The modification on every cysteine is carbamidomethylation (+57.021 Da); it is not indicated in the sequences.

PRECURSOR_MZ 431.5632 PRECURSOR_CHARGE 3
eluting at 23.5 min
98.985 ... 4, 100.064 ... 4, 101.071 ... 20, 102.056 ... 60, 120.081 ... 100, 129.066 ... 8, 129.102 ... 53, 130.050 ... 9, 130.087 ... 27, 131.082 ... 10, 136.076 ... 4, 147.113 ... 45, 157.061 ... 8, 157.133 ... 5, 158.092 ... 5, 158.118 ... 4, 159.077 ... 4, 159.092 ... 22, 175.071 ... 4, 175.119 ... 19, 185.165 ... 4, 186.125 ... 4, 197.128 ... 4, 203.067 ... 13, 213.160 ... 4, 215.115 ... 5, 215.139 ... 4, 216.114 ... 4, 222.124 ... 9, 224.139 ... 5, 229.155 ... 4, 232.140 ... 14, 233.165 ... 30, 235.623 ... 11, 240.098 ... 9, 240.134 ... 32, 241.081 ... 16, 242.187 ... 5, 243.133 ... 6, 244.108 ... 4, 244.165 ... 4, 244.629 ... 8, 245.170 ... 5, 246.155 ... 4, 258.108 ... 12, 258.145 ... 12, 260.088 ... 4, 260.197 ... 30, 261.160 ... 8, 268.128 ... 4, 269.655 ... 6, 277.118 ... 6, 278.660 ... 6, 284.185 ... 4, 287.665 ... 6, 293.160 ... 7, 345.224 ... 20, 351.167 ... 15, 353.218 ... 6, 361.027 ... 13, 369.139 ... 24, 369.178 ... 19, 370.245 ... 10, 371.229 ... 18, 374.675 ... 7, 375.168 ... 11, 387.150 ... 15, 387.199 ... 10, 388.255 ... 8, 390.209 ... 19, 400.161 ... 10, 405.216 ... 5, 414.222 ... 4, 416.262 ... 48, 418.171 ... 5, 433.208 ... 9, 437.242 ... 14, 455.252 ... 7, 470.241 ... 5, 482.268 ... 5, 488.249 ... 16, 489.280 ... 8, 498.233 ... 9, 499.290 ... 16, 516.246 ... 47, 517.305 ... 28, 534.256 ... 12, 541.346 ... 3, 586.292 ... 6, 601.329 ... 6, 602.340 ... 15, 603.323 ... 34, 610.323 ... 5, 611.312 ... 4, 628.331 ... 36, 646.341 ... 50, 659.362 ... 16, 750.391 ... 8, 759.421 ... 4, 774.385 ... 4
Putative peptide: EKEFLEEQLK (confident)
Elemental formula: C58H93N13O20
Calculated monoisotopic mass: 1291.6660 Da
Matched intensity: 53%
Bonds covered: 6 of 9
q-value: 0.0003
From protein: Tetratricopeptide repeat protein (MXAN_2541, Q1D9B3)
Peak labels: immonium F (120.081); a1 (102.056); y1-H2O (129.102); y5 (646.341); b4-H2O (516.246); y1 (147.113); y5-H2O (628.331); b2-H2O (240.134); y2 (260.197); int. FL-CO (233.165); y1-NH3 (130.087); int. EEQ-H2O (369.139); immonium Q (101.071); b3-H2O (369.178); y3-NH3 (371.229); y4-H2O (499.290); int. EEQ (387.150); int. EQ (258.108); b4 (534.256); b2 (258.145); y3-H2O (370.245); int. EQ-H2O (240.098); y3 (388.255); int. FL (261.160); int. LE (243.133); int. EF (277.118); y2-H2O (242.187); int. KEF (405.216); int. LE-CO (215.139); y6 (759.421)

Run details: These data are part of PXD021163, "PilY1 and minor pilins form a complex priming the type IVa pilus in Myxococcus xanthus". The material is from Myxococcus xanthus DK 1622. Conditions of this sample: strain: DK1622 derivative. The proteins had been digested by trypsin. The measurements were made on Q Exactive.